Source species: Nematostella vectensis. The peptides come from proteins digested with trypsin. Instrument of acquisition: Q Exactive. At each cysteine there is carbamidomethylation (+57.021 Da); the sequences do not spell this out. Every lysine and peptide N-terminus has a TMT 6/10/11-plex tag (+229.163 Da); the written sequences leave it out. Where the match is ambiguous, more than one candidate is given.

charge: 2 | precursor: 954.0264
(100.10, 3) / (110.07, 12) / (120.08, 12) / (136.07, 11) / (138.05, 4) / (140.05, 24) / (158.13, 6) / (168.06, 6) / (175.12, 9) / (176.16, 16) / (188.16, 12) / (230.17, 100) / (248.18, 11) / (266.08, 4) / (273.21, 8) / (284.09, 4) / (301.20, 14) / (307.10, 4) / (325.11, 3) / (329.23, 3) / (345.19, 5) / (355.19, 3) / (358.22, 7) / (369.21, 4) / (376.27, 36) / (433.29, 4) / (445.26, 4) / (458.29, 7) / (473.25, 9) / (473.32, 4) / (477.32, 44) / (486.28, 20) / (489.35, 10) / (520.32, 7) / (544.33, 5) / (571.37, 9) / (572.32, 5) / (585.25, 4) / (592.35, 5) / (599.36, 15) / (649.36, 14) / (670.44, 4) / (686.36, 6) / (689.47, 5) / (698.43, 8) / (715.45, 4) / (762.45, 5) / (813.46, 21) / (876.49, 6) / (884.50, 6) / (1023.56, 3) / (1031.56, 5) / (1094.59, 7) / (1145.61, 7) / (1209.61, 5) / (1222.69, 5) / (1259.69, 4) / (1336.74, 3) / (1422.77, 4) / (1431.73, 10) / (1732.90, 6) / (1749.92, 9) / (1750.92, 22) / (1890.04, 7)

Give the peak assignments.
120.08: imm(F) | 230.17: cleaved tag | 273.21: a1 | 301.20: b1 | 358.22: b2 | 376.27: y1 | 458.29: a3 | 477.32: y2 | 486.28: b3 | 571.37: a4 | 592.35: y3 | 599.36: b4 | 649.36: y4 | 670.44: a5 | 698.43: b5 | 762.45: y5 | 813.46: b6 | 876.49: y6 | 884.50: b7 | 1023.56: y7 | 1031.56: b8 | 1094.59: y8 | 1145.61: b9 | 1209.61: y9

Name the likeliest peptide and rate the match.
AGQLVDAFNIGDTK
Estimated confidence: 99%
Other candidates: none

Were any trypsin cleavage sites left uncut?
It has none.

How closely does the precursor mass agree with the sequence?
m/z calculated: 954.0356. Resulting error: -9.6 ppm.

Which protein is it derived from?
VWFA domain-containing protein (NEMVEDRAFT_v1g226014, A8DWJ1), residues 71 to 84; it is shared, with other genes numbering 1.